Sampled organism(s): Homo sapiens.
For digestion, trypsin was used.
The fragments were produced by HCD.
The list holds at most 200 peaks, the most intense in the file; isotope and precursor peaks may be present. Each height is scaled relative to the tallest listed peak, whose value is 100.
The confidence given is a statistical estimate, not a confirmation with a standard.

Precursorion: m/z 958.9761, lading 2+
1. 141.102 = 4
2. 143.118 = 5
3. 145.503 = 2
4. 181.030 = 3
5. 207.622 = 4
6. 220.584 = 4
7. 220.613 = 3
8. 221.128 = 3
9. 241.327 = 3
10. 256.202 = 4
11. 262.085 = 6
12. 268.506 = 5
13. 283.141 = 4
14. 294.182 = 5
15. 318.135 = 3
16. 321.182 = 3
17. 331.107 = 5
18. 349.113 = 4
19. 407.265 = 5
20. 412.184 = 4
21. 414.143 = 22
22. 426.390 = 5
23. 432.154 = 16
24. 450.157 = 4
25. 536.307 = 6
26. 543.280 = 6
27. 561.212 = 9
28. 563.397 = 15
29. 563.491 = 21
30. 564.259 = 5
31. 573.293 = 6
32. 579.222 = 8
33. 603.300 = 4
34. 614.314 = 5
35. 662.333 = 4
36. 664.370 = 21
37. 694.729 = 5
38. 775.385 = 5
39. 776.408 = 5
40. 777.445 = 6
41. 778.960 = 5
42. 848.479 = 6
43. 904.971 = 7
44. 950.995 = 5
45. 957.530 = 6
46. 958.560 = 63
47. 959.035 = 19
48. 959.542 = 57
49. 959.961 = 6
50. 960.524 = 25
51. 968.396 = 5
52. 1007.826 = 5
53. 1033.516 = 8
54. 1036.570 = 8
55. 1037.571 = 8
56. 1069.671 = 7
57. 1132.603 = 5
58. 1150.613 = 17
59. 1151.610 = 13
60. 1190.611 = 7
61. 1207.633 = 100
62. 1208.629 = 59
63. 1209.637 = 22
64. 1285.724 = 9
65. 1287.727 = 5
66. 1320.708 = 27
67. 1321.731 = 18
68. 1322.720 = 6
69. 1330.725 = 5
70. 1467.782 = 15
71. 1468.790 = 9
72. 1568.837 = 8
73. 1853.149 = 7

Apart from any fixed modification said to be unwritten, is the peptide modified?
Yes; carbamylation on the N-terminus and oxidation on M1.

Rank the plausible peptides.
[Carbamyl]-M[Oxidation]ASTFIGNSTAIQELFK (0.99)

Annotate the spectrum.
y2 = 294.18, y3 = 407.27, y4 = 536.31, y5 = 664.37, y6 = 777.45, y7 = 848.48, y9 = 1036.57, y10 = 1150.61, y11 = 1207.63, y12 = 1320.71, y13 = 1467.78, y14 = 1568.84, b2 = 262.09, b3 = 349.11, b4 = 450.16, b9 = 968.40, y10-H2O = 1132.60, y11-NH3 = 1190.61, y14-NH3 2+ = 776.41, b3-H2O = 331.11, b4-H2O = 432.15, b5-H2O = 579.22, y9 isotope = 1037.57, y10 isotope = 1151.61, y11 isotope = 1208.63, y11 2nd isotope = 1209.64, y13 isotope = 1468.79